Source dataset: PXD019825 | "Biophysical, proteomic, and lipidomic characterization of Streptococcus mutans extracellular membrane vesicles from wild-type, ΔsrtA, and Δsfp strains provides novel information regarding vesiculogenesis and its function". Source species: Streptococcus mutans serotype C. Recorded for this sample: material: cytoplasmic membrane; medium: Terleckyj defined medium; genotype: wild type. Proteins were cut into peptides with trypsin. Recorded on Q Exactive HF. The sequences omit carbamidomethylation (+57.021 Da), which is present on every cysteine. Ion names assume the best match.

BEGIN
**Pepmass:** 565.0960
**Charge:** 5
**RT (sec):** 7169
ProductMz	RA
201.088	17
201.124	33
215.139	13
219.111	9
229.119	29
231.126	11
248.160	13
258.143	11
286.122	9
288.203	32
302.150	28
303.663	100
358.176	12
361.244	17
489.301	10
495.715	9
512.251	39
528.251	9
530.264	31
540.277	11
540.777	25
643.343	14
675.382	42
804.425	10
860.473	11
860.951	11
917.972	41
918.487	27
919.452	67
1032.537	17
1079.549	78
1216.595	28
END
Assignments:
288.20 → y2 +IR
1079.55 → y9
540.28 → y9++
1216.60 → y10 +H
860.47 → y14++
917.97 → y15++ +D
258.14 → b3 +SGI
1032.54 → b19-H2O++
Top hit: SGIAEIMTAIDYLVKHPEIEHGEIR - probable
PTMs: none
Elemental formula: C125H201N33O39S
Calculated mass: 2820.4480 Da
Mass error: -1.6 ppm
Backbone bonds with an ion: 6 of 24
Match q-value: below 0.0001
Taxon: Streptococcus mutans
Observed mass: 2820.444 Da
Likely also present: EVFATILDEWQLTK (3+, m/z 564.97): b2 229.12, y2 248.16, y3 361.24, y4 489.30, y5 675.38, y6 804.43, y7 919.45